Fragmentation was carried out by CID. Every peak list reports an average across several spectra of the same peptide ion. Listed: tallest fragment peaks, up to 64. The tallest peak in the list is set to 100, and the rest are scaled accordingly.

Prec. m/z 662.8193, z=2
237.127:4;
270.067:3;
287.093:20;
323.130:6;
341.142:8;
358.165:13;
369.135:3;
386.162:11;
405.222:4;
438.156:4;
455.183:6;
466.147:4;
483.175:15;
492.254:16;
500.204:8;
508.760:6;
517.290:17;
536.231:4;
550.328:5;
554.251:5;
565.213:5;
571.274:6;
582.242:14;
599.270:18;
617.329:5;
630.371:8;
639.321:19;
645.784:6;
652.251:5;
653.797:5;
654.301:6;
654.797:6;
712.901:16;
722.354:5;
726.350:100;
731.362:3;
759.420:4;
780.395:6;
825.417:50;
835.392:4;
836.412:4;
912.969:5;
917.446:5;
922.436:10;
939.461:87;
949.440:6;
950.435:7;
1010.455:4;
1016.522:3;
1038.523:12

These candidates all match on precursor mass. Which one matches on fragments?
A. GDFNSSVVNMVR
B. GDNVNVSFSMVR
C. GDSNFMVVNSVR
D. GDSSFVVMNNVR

The peptide is GDNVNVSFSMVR (B).

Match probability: 99%
Peak identities: 270.067 is b3-17, 287.093 is b3, 358.165 is a4, 369.135 is b4-17, 386.162 is b4, 405.222 is y3, 483.175 is b5-17, 492.254 is y4, 500.204 is b5, 571.274 is a6, 582.242 is b6-17, 599.270 is b6, 639.321 is y5, 654.301 is prec-17^2, 654.797 is prec-17^2 iso1, 726.350 is y6, 825.417 is y7, 922.436 is y8-17, 939.461 is y8, 1038.523 is y9